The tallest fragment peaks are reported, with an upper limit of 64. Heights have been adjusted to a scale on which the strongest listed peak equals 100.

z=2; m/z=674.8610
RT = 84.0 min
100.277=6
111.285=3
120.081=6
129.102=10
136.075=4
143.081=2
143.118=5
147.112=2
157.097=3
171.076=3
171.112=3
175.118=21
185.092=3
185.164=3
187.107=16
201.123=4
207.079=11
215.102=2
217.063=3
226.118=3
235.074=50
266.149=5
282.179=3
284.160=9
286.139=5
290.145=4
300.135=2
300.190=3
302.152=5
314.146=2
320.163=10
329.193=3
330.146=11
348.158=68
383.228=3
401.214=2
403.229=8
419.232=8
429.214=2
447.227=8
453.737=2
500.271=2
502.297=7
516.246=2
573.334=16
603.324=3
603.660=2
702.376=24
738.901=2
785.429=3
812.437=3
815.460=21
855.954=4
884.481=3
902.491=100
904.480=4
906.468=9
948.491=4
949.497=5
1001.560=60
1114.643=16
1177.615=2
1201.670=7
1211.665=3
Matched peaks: y1 +R at 175.118, y2 +D at 290.145, y3 +I at 403.229, y4 +V at 502.297, y5 +A at 573.334, y6 +E at 702.376, y7 +L at 815.460, y8 +S at 902.491, y9 +V at 1001.560, y10 +L at 1114.643, y11 +S at 1201.670, b2 +M(ox)S at 235.074, b3 +L at 348.158, b4 +V at 447.227, y8-H2O at 884.481, b2-CH4SO at 171.076, b2-H2O at 217.063, b3-CH4SO at 284.160, b3-H2O at 330.146, b4-CH4SO at 383.228, b4-H2O at 429.214, b5-H2O at 516.246, a2 at 207.079, a3 at 320.163, a4 at 419.232, internal-AV-CO at 143.118, internal-AV at 171.112, internal-VS at 187.107, internal-SL at 201.123, internal-SLV-H2O at 282.179, internal-SLV at 300.190
Candidate sequences:
#1 M(ox)SLVSLEAVIDR, probability 0.99
PTMs: oxidation on M1; Elemental formula: C57H101N15O20S; Calculated mass: 1347.7068 Da; Matched intensity: 81%; From protein: Uncharacterized protein (Mp_5g18410, A0AAF6BJQ5); Protein's organism: Marchantia polymorpha; Neutral mass: 1347.707 Da; Residues whose order the peaks leave open: none

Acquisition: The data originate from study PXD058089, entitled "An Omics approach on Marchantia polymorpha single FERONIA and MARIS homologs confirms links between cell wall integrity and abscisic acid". Sample from Marchantia polymorpha. Recorded for this sample: run type: fraction series; material: thallus with rhizoids; pooled conditions: Tak-1, Tak-2, Mpfer-1, Mpmri-1; extract: strong cation exchange fractionation; fraction: SCX fraction 7. The digestion used trypsin. MS2 spectra: HCD, acquired on Q Exactive Plus.